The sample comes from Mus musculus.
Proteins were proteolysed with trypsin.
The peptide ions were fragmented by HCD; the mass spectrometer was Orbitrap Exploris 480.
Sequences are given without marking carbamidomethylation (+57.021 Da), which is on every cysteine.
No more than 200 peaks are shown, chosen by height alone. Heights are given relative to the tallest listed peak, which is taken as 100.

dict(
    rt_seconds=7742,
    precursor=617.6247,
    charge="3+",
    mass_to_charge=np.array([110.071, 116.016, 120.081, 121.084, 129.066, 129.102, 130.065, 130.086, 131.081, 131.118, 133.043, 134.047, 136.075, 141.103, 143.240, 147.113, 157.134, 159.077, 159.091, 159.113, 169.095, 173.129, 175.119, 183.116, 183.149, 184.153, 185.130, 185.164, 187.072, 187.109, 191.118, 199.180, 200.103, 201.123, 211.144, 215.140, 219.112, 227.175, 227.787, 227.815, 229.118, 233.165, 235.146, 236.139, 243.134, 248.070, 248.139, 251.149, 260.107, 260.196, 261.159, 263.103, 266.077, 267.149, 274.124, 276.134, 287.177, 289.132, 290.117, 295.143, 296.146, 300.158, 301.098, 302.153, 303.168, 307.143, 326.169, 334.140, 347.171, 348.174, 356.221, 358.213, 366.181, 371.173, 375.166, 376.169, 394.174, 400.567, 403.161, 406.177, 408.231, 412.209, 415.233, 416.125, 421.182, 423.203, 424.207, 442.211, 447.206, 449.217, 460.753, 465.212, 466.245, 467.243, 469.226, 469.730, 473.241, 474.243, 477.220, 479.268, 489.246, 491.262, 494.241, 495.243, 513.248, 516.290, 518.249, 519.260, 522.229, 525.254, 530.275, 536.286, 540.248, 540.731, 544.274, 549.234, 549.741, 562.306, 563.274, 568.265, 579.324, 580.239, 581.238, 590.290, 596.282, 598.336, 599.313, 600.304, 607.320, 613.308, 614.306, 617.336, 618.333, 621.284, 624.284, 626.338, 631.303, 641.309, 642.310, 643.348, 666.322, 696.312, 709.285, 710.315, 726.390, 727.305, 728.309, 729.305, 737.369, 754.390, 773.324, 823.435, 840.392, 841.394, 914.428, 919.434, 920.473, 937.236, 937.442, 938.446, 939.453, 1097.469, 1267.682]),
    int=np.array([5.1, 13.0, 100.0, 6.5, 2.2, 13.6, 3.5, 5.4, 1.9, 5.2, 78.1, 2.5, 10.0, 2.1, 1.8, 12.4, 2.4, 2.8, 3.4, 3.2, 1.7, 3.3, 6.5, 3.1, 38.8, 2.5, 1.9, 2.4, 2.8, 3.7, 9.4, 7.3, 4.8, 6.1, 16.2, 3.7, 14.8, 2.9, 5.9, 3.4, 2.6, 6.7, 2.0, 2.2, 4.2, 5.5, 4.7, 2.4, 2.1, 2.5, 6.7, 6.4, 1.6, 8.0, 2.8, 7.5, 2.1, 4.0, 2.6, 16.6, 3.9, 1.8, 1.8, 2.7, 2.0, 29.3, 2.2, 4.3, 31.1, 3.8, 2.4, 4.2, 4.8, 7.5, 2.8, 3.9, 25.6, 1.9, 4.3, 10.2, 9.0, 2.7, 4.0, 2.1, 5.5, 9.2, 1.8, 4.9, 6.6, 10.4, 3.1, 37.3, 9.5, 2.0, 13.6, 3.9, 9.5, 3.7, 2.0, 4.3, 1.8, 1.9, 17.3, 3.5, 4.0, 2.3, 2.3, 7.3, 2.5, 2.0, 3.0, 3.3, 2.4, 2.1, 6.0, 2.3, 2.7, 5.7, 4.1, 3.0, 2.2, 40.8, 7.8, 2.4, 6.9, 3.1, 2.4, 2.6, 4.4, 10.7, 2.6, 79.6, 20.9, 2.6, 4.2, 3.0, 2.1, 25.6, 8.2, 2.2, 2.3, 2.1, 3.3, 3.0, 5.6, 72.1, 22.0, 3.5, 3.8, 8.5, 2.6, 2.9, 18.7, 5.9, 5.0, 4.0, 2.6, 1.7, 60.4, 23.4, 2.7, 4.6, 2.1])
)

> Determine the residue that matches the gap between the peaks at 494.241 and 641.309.
The observed gap, 147.068, agrees with the residue mass of phenylalanine (F), 147.068.

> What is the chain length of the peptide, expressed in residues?
It contains 15 residues.

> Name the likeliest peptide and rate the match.
FAQFFLCPLFDASCK
Confidence: almost certain
Other possibilities: -

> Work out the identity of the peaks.
imm F (120.081), imm F iso1 (121.084), y(1)-H2O (129.102), y(1)-NH3 (130.086), AS-CO internal (131.081), imm C(cam) (133.043), imm C(cam) iso1 (134.047), y(1) (147.113), AS internal (159.077), PL-CO internal (183.149), PL-CO internal iso1 (184.153), DA internal (187.072), a(2) (191.118), AQ internal (200.103), PL internal (211.144), b(2) (219.112), FL-CO internal (233.165), SC internal (248.070), QF-CO internal (248.139), FL internal (261.159), FD internal (263.103), FF-CO internal (267.149), LC internal (274.124), QF internal (276.134), y(2)-H2O (289.132), y(2)-NH3 (290.117), FF internal (295.143), FF internal iso1 (296.146), y(2) (307.143), FDA internal (334.140), b(3) (347.171), b(3) iso1 (348.174), PLF internal (358.213), LCP internal (371.173), y(3)-H2O (376.169), y(3) (394.174), QFF internal (423.203), QFF internal iso1 (424.207), y(4)-H2O (447.206), y(4) (465.212), a(4) (466.245), a(4) iso1 (467.243), y(8)++ (469.226), y(8)++ iso1 (469.730), PLFD internal (473.241), PLFD internal iso1 (474.243), b(4) (494.241), b(4) iso1 (495.243), QFFL internal (536.286), y(9)-NH3++ (540.731), PLFDA internal (544.274), y(5) (580.239), y(5) iso1 (581.238), a(5) (613.308), a(5) iso1 (614.306), b(5)-NH3 (624.284), b(5) (641.309), b(5) iso1 (642.310), y(6) (727.305), y(6) iso1 (728.309), b(6)-NH3 (737.369), b(6) (754.390), y(7) (840.392), y(7) iso1 (841.394), b(7) (914.428), y(8)-H2O (919.434), y(8) (937.442), y(8) iso1 (938.446), y(8) iso2 (939.453), y(9) (1097.469)

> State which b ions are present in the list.
b2, b3, b4, b5, b6 and b7.

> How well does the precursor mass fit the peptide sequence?
The theoretical value, m/z 617.6250, yields a relative error of -0.5 ppm.